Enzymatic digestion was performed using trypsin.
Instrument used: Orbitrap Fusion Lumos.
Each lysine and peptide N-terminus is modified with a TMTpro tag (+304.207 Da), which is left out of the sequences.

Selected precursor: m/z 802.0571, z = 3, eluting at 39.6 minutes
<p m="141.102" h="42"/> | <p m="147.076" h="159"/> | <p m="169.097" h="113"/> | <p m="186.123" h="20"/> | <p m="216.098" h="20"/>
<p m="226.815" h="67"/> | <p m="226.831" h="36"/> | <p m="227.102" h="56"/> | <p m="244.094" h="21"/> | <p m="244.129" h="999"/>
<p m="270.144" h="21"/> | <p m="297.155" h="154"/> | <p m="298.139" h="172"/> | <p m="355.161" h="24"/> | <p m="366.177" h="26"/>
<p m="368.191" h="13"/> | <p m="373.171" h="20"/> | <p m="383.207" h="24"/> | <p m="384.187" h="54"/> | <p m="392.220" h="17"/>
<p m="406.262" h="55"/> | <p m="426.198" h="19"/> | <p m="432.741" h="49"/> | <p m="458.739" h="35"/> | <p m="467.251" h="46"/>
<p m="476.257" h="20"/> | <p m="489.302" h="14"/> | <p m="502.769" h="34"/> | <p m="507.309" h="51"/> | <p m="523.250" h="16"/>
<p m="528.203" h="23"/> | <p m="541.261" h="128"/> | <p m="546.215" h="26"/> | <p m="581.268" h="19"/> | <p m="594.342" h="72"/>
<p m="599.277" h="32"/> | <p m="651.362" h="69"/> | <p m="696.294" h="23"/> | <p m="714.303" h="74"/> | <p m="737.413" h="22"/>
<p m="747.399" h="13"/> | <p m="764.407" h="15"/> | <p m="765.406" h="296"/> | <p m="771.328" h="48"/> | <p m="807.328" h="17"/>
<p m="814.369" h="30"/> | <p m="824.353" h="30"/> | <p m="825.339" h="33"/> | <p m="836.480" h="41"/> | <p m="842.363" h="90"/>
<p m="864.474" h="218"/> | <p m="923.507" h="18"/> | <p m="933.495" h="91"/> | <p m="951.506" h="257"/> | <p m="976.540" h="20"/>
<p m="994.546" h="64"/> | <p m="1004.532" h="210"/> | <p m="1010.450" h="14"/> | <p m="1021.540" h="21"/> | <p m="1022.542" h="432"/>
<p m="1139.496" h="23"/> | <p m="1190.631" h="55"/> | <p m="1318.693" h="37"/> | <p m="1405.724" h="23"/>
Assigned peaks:
m/z 147.076: y1
m/z 244.129: y2
m/z 373.171: y3
m/z 541.261: y5
m/z 406.262: b1
m/z 507.309: b2
m/z 594.342: b3
m/z 651.362: b4
m/z 765.406: b5
m/z 864.474: b6
m/z 951.506: b7
m/z 1022.542: b8
m/z 1190.631: b10
m/z 1318.693: b11
m/z 1405.724: b12
m/z 227.102: y2-NH3
m/z 355.161: y3-H2O
m/z 426.198: y4-H2O
m/z 523.250: y5-H2O
m/z 489.302: b2-H2O
m/z 747.399: b5-H2O
m/z 933.495: b7-H2O
m/z 1004.532: b8-H2O
m/z 737.413: a5
m/z 836.480: a6
m/z 923.507: a7
m/z 994.546: a8
m/z 141.102: internal AP-CO
m/z 169.097: internal AP
m/z 216.098: internal QS
m/z 244.094: internal QD
m/z 297.155: internal PAQ
m/z 298.139: internal PAE
m/z 368.191: internal APAQ
m/z 384.187: internal PAQS
m/z 599.277: internal PAQSSQ
ID: TTSGNVSAPAQSSQDGAPAEPQ
Certainty: firm
Molecular formula: C92[13C]7H159N27[15N]2O40 | Theoretical neutral mass: 2403.1475 Da | Precursor error: +0.8 ppm | Share of listed intensity explained: 82% | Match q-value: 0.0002 | Precursor neutral mass: 2403.149 Da